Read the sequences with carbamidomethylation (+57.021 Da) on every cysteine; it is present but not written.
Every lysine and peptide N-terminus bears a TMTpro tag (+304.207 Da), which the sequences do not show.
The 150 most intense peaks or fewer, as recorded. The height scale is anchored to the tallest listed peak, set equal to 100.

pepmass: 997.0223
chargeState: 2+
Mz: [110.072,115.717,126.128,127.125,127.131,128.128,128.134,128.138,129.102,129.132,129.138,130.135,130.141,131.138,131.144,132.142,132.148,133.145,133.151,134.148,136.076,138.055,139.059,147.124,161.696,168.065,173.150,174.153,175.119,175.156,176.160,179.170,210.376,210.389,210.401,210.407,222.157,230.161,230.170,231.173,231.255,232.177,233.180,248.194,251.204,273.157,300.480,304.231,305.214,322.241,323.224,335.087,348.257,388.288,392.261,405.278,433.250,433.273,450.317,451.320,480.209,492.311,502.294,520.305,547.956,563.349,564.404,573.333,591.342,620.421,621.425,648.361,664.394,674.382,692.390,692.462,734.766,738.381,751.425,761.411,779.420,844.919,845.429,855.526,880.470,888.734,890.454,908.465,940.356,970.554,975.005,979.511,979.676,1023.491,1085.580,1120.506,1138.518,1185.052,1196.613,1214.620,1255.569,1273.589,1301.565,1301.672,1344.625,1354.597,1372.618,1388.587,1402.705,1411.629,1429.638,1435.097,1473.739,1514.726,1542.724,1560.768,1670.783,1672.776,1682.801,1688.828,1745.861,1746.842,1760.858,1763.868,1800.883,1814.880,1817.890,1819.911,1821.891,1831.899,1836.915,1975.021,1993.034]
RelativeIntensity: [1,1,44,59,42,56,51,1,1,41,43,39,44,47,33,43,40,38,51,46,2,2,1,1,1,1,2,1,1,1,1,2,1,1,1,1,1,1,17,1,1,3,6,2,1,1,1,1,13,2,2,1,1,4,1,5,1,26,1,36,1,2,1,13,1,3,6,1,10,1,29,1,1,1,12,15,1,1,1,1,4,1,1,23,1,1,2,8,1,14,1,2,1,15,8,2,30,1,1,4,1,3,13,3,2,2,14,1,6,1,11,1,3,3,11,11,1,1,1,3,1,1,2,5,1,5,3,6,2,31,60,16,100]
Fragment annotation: y1 +K at 451.320 | y2 +L at 564.404 | y3 +G at 621.425 | y4 +A at 692.462 | y5 +Y at 855.526 | y6 +D at 970.554 | y7 +D at 1085.580 | y8 +E at 1214.620 | y10 +TS at 1402.705 | y11 +A at 1473.739 | y12 +S at 1560.768 | b1 +Q at 433.273 | b2 +S at 520.305 | b3 +A at 591.342 | b4 +T at 692.390 | b5 +S at 779.420 | b6 +E at 908.465 | b7 +D at 1023.491 | b8 +D at 1138.518 | b10 +YA at 1372.618 | b11 +G at 1429.638 | b12 +L at 1542.724 | y8-H2O at 1196.613 | b2-H2O at 502.294 | b3-H2O at 573.333 | b4-H2O at 674.382 | b5-H2O at 761.411 | b6-H2O at 890.454 | b8-H2O at 1120.506 | b10-H2O at 1354.597 | b11-H2O at 1411.629 | a1 at 405.278 | a2 at 492.311 | a3 at 563.349 | a4 at 664.394 | a5 at 751.425 | a6 at 880.470 | a10 at 1344.625 | a12 at 1514.726 | parent at 1993.034 | imm(Y) at 136.076 | whole tag at 305.214 | reporter ion at 126.128 | reporter ion at 127.125 | reporter ion at 127.131 | reporter ion at 128.128 | reporter ion at 128.134 | reporter ion at 128.138 | reporter ion at 129.132 | reporter ion at 129.138 | reporter ion at 130.135 | reporter ion at 130.141 | reporter ion at 131.138 | reporter ion at 131.144 | reporter ion at 132.142 | reporter ion at 132.148 | reporter ion at 133.145 | reporter ion at 133.151 | reporter ion at 134.148
Sequences that fit:
1. QSATSEDDYAGLK (confidence 99%)
Modified residues: only the fixed ones | Elemental formula: C73[13C]14H139N17[15N]4O31 | Precursor mass error: +0.2 ppm | Explained intensity: 83% | Backbone bonds with an ion: 12 of 12 | Protein match: Utrophin isoform X1 (UTRN, A0A9F3QUL7) | Protein positions: 283-295 | Protein's organism: Python bivittatus | Residues whose order the peaks leave open: none

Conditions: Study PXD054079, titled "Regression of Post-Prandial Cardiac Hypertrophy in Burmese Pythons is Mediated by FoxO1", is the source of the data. Origin (species): Python bivittatus. Sample details: material: heart ventricle tissue; mixed: pooled feeding timepoints (TMT multiplex). The protease used was trypsin. The data come from Q Exactive HF-X. The software merged each recognised isotope cluster into one peak at charge 1.